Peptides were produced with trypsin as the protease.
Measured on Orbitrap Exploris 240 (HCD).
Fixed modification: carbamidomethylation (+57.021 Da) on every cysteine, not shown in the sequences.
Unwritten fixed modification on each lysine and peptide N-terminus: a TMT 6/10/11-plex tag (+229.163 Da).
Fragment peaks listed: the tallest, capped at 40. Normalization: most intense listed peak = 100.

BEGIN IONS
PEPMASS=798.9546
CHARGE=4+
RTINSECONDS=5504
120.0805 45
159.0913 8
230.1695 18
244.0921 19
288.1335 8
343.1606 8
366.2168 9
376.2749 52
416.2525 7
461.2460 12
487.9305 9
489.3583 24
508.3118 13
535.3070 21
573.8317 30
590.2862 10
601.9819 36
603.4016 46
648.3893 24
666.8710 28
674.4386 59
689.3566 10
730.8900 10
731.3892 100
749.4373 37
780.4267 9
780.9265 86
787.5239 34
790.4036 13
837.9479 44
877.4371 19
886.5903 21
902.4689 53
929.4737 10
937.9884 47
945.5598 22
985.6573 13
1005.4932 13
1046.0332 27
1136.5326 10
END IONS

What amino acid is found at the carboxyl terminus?
Lysine, K.

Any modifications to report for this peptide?
None to report.

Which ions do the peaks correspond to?
- 120.0805: imm F
- 159.0913: imm W
- 230.1695: whole tag
- 244.0921: internal-NE
- 343.1606: internal-EVN
- 376.2749: y1+
- 416.2525: b3++
- 489.3583: y2+
- 508.3118: b5++
- 573.8317: b6++
- 603.4016: y3+
- 666.8710: b7++
- 674.4386: y4+
- 731.3892: b8++
- 780.9265: b9++
- 787.5239: y5+
- 837.9479: b10++
- 886.5903: y6+
- 902.4689: b11++
- 929.4737: b12-NH3++
- 937.9884: b12++
- 985.6573: y7+
- 1046.0332: b14-H2O++

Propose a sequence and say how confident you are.
KEDIAMWEVNEAFSVVVLANIK [0.99]
Apparently also in the isolation window: ASFITPVPGGVGPMTVAMLMQSTVESAQR, 4+, precursor 798.67. Ions: y4+ 461.2460, b3+ 535.3070, y5+ 590.2862, b4+ 648.3893, y6+ 689.3566, b5+ 749.4373, y7+ 790.4036, y8+ 877.4371, b7+ 945.5598, y9+ 1005.4932, y10+ 1136.5326